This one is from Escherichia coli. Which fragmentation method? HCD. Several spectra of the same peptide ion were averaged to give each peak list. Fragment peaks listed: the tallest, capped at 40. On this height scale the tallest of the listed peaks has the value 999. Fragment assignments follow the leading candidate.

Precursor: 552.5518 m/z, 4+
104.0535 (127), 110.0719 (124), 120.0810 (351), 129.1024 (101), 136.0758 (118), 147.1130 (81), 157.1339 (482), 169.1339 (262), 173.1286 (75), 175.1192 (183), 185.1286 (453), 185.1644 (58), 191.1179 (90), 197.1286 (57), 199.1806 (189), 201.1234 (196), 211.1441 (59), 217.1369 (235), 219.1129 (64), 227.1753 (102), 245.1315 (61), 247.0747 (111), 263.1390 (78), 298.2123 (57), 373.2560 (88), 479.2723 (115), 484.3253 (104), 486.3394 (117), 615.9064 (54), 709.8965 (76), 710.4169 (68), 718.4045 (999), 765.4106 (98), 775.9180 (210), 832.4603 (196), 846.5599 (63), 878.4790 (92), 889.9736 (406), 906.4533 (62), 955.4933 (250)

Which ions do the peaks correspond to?
175.1192 (y1), 373.2560 (y3), 486.3394 (y4), 718.4045 (y12^2), 479.2723 (y12^3), 775.9180 (y13^2), 832.4603 (y14^2), 889.9736 (y15^2), 955.4933 (y16^2), 185.1286 (b2), 298.2123 (b3), 709.8965 (y12-NH3^2), 157.1339 (a2), 217.1369 (internal LM-CO), 245.1315 (internal LM), 247.0747 (internal MD), 104.0535 (imm. M), 110.0719 (imm. H)

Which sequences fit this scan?
IALMDIDPTRLEESHIVVR (very strong, 99%)